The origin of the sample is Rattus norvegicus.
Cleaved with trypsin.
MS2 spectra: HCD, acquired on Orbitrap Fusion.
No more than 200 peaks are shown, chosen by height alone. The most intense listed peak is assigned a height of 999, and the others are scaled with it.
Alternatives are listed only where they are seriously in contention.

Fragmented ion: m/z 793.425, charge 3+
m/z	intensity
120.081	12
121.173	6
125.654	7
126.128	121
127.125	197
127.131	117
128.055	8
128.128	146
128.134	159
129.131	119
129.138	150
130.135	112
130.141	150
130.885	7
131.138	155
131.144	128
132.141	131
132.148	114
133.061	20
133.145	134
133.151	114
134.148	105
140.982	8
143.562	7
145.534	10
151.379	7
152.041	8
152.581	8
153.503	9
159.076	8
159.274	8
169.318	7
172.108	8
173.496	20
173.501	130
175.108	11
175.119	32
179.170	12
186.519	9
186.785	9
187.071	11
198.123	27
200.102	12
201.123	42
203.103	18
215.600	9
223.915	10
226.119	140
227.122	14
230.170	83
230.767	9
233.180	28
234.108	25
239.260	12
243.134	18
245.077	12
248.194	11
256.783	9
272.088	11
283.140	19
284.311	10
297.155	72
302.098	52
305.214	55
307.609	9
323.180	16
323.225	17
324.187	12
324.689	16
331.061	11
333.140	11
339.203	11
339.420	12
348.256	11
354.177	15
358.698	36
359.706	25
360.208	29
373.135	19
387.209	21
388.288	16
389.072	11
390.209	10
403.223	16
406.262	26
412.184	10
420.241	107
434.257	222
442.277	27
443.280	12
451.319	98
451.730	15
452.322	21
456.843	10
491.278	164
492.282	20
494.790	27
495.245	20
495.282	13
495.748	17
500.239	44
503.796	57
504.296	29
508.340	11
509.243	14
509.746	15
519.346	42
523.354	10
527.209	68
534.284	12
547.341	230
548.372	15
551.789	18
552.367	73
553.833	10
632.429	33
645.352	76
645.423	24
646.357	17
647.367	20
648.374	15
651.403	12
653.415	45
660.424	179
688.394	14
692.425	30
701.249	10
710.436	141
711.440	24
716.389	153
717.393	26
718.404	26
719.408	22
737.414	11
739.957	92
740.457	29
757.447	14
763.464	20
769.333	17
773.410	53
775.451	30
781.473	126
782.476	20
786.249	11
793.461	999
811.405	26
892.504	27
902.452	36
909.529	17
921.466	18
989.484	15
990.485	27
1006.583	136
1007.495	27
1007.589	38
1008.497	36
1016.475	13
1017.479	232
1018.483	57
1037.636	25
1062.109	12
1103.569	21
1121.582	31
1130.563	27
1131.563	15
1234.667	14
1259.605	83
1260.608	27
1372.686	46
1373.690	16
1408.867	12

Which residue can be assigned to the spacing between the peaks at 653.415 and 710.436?
The gap comes to 57.021. The residue that fits is glycine (G), residue mass 57.021.

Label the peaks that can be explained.
b8 (1017.479) | reporter (127.125) | b2 (491.278) | reporter (128.134) | reporter (131.138) | b5 (716.389) | reporter (129.138) | reporter (130.141) | reporter (128.128) | y4 (710.436) | PQ internal (226.119) | y7 (1006.583) | reporter (133.145) | reporter (132.141) | reporter (131.144) | y5 (781.473) | reporter (126.128) | reporter (129.131) | reporter (127.131) | reporter (132.148) | reporter (133.151) | reporter (130.135) | b1 (420.241) | reporter (134.148) | y1 (451.319) | b10 (1259.605) | b4 (645.352) | y2 (552.367) | PQA internal (297.155) | PGAGED internal (527.209) | b8+i (1018.483) | y7^2 (503.796) | cleaved tag (305.214) | b6 (773.410) | GED internal (302.098) | b11 (1372.686) | y3 (653.415) | y7+i (1007.589) | b7 (902.452) | y4-18 (692.425) | y7^2+i (504.296) | b10+i (1260.608) | y7-18^2 (494.790) | PQ-28 internal (198.123) | y6-17 (892.504) | b9 (1130.563) | b5+i (717.393) | y4+i (711.440) | y1+i (452.322) | b2+i (492.282) | y5-18 (763.464) | y5+i (782.476) | AGED internal (373.135) | PGAG internal (283.140) | TT internal (203.103) | IE internal (243.134) | y6 (909.529) | b4+i (646.357) | b11+i (1373.690) | b9+i (1131.563) | PQAG internal (354.177) | a8 (989.484) | a5 (688.394) | PQ internal+i (227.122) | y7-17^2 (495.282) | ED internal (245.077) | QA internal (200.102) | LPQ internal (339.203) | TT-28 internal (175.108) | GE internal (187.071) | PGAGE internal (412.184) | QA-28 internal (172.108) | GT internal (159.076)

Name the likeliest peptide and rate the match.
* [TMTpro]-DAPGAGEDIELPQAGTTK[TMTpro]: 0.99

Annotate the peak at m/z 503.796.
The peak at m/z 503.796 belongs to y7^2, i.e. the last 7 residues (PQAGTTK), charge 2+.

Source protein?
Glutamate-rich 5 (Erich5, F1M6T7), residues 173 to 190.

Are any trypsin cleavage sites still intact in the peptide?
Missed cleavages: none.